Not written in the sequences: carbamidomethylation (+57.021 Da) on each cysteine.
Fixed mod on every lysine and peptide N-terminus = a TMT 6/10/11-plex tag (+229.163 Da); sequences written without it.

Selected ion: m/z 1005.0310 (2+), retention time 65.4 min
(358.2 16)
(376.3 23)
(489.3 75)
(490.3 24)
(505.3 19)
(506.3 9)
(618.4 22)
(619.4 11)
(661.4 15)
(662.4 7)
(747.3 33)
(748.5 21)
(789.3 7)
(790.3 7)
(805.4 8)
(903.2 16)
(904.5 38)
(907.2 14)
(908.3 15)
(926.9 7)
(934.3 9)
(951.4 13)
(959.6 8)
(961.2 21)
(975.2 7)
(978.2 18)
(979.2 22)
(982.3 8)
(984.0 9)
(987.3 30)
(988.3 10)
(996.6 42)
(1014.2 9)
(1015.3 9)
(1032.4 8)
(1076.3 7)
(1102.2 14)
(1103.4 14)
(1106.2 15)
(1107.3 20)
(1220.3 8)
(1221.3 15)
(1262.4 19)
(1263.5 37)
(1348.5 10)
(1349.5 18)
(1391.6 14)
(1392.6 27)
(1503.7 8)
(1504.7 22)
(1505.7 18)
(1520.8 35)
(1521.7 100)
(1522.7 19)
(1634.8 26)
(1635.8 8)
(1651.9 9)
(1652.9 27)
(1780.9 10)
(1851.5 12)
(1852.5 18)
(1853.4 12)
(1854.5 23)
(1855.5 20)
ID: QFLECAQNQGDIK (confidence 0.99)
Calculated mass: 2008.0454 Da; Error: +1.0 ppm; Explained intensity: 39%; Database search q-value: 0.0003; Order taken from the database: A6-Q7, G10-D11
Ions assigned: b1 (358.2), y1 (376.3), y2 (489.3), y2 iso1 (490.3), b2 (505.3), b2 iso1 (506.3), b3 (618.4), b3 iso1 (619.4), y4 (661.4), y4 iso1 (662.4), b4 (747.3), y5 (789.3), y6 (903.2), b5 (907.2), b8 (1220.3), y9 (1262.4), b9 (1348.5), y10 (1391.6), b11-NH3 (1503.7), y11 (1504.7), y11 iso1 (1505.7), b11 (1520.8), y12-NH3 (1634.8), y12-NH3 iso1 (1635.8), y12 (1651.9)

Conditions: The sample was prepared from Homo sapiens. Sample conditions: run type: fraction series; material: hiPSC-derived pancreatic endocrine cells and adult pancreatic islets (mixed in TMT pool); extract: basic pH reversed-phase peptide fraction. Cleavage enzyme: trypsin. Recorded with CID fragmentation (instrument: Orbitrap Fusion). Fragment masses are of low resolution, good to about 0.5 m/z.